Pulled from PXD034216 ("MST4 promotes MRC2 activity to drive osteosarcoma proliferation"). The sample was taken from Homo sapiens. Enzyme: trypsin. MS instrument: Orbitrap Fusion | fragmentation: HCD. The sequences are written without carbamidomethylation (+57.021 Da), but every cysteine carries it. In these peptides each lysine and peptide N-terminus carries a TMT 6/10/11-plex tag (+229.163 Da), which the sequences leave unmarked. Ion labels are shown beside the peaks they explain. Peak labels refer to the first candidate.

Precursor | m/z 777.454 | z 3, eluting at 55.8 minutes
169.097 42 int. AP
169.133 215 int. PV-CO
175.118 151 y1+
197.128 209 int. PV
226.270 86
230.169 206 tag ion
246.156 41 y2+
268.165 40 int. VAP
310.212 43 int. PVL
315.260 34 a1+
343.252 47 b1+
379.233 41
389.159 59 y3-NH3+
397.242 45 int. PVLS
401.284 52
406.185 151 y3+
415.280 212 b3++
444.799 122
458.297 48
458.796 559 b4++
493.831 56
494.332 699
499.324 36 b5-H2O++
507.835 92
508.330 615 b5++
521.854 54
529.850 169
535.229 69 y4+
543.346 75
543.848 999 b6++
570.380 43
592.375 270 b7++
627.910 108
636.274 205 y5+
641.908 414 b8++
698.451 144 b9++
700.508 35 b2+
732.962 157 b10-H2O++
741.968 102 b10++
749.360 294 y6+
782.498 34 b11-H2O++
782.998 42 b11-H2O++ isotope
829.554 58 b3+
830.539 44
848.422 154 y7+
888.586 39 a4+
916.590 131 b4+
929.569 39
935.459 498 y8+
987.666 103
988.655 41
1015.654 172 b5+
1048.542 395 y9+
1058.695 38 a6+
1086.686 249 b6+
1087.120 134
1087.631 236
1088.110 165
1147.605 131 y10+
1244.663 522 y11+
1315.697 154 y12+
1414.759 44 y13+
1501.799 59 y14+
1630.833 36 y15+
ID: LKESVAPVLSVLTECAR [confident]
PTMs: only the fixed ones
Chemical formula: C97[13C]8H182N24[15N]2O30S
Calculated mass: 2329.3445 Da
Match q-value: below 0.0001
From protein: Chaperone Ric-8A (RIC8A, Q9NPQ8)
Residues: 327-343
Neutral mass: 2329.340 Da